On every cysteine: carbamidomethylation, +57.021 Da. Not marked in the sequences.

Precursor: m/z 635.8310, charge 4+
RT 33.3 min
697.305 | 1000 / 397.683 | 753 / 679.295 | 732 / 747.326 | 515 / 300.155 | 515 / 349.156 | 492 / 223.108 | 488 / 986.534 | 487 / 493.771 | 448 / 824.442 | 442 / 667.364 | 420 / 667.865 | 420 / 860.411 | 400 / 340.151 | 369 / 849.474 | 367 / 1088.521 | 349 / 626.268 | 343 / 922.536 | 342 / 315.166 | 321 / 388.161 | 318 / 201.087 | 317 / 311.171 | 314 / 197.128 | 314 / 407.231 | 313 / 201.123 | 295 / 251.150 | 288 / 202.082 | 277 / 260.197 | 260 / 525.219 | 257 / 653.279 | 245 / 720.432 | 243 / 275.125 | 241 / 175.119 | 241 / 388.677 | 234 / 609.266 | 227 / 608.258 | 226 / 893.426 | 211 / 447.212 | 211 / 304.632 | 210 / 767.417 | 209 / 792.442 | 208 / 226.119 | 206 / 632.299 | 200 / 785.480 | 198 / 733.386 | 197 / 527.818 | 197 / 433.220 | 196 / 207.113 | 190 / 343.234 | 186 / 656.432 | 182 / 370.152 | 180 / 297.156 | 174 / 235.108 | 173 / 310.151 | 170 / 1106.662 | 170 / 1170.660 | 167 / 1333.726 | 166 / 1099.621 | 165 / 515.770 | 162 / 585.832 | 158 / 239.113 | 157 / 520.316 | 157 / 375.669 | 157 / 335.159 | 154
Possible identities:
1) SYHHTAPVNSLYALHESLLM(+15.99)LK (confidence 99%)
Mods: oxidation on M20 | Theoretical neutral mass: 2539.2893 Da | Cleavages seen: 16 of 21 | Measured neutral mass: 2539.295 Da | Order not shown by the fragments: S1-H3, S10-L11, S17-L18, L21-K22
Ions assigned: 260.20 is y2; 407.23 is y3; 520.32 is y4; 720.43 is y6; 849.47 is y7; 986.53 is y8; 493.77 is y8(2+); 1099.62 is y9; 1170.66 is y10; 585.83 is y10(2+); 1333.73 is y11; 667.36 is y11(2+); 767.42 is y13(2+); 824.44 is y14(2+); 388.16 is b3; 525.22 is b4; 626.27 is b5; 697.31 is b6; 349.16 is b6(2+); 397.68 is b7(2+); 893.43 is b8; 447.21 is b8(2+); 343.23 is y3-64; 656.43 is y6-64; 785.48 is y7-64; 922.54 is y8-64; 1106.66 is y10-64; 792.44 is y14-64(2+); 370.15 is b3-18; 608.26 is b5-18; 304.63 is b5-18(2+); 679.30 is b6-18; 340.15 is b6-18(2+); 388.68 is b7-18(2+); 223.11 is a2; 197.13 is internal PV; 201.12 is internal SL; 202.08 is internal NS; 207.11 is internal YA-28; 235.11 is internal YA; 239.11 is internal HT; 251.15 is internal LH; 275.13 is internal HH; 297.16 is internal NSL-18; 310.15 is internal HTA; 311.17 is internal PVN; 315.17 is internal NSL; 667.87 is y11(2+) isotope

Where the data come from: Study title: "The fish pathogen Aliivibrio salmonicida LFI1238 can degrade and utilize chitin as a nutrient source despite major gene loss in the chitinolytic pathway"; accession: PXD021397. The sample analysed here came from Aliivibrio salmonicida LFI1238. Recorded for this sample: strain: LFI1238; medium: minimal medium with 1% beta-chitin as sole carbon source; time: mid-exponential phase. Protein digestion was performed with trypsin. Acquisition: HCD on Q Exactive.